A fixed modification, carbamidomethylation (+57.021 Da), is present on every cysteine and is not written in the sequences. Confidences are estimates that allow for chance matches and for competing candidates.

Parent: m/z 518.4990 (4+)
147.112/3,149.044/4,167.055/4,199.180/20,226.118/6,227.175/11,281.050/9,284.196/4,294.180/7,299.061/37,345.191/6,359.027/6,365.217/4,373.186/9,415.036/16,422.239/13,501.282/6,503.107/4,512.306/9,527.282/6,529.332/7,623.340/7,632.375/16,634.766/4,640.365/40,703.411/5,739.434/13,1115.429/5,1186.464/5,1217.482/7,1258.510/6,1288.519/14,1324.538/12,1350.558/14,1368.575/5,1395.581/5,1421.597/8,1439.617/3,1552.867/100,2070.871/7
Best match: IIGLDQVAGMSETALPGAFK plus an iron(III) ion in place of three protons (+52.911 Da), site not determined, probable
Protein: Myosin-9 (Myh9, Q8VDD5)
Location: 618-637
Peak assignments: y1 = 147.112; a2 = 199.180; PGA internal = 226.118; b2 = 227.175; b3 = 284.196; y2 = 294.180; y3 = 365.217; PGAF internal = 373.186; y4 = 422.239; b5 = 512.306; b6-NH3 = 623.340; y6 = 632.375; b6 = 640.365; y7 = 703.411; b7 = 739.434; y11-H2O = 1186.464; b13-H2O = 1350.558; b13 = 1368.575; b14-H2O = 1421.597

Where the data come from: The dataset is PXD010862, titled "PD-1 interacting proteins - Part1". The sample was sourced from Mus musculus. Sample conditions: material: CD4+ effector T cells; extract: Strep-Tactin affinity purification of PD-1 complexes. Cleavage enzyme: trypsin. What were the spectra measured on? Orbitrap Fusion Lumos. The software merged each recognised isotope cluster into one peak at charge 1.